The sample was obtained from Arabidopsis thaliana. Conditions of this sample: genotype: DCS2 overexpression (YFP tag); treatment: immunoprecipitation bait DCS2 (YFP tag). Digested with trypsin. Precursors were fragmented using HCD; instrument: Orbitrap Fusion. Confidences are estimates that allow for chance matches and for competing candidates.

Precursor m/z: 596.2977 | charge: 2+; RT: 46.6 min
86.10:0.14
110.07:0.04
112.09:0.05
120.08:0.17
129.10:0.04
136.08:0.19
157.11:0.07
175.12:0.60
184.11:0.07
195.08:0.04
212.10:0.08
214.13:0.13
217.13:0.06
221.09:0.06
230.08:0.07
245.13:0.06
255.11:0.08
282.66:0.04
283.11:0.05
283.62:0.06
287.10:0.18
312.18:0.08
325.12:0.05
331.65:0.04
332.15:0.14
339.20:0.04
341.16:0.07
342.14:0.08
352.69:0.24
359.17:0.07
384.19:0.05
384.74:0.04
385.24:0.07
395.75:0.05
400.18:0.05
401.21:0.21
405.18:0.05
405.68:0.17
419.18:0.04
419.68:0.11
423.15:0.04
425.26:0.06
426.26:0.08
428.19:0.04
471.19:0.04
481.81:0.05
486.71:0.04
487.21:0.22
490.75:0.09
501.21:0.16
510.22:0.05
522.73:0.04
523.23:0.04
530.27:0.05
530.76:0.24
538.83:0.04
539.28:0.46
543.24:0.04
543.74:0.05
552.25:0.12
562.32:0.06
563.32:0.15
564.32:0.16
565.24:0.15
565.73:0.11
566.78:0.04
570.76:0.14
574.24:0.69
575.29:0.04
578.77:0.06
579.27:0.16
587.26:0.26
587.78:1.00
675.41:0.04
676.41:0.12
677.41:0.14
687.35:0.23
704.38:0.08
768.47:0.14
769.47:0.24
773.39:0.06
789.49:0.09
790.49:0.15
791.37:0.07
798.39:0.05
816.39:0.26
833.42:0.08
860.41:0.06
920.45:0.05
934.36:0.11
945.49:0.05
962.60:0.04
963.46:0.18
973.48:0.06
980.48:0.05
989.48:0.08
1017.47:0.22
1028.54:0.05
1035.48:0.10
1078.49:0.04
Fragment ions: y(1) +R 175.12; y(3) +PE 401.21; y(5) +FR 704.38; y(5)(2+) 352.69; y(6) +E 833.42; y(7)(2+) +F 490.75; y(8)(2+) +P 539.28; b(2) +NP 212.10; b(3) +F 359.17; b(8) 1017.47; y(1)-H2O 157.11; y(3)-NH3 384.19; y(5)-NH3 687.35; y(6)-NH3 816.39; y(7)-NH3 963.46; y(8)-H2O(2+) 530.27; y(8)-NH3(2+) 530.76; b(2)-NH3 195.08; b(3)-H2O 341.16; b(3)-NH3 342.14; b(4)-NH3 471.19; a(2) 184.11; a(8) 989.48; parent-NH3(2+) 587.78; internal PF-CO 217.13; internal PF 245.13; R-NH3 immonium 112.09; F immonium 120.08
Candidates, best first:
1) NPFEFRPER (secure)
Modifications: none
Molecular formula: C54H78N16O15
Theoretical neutral mass: 1190.5833 Da
Share of listed intensity explained: 42%
Cleavages seen: 6 of 8
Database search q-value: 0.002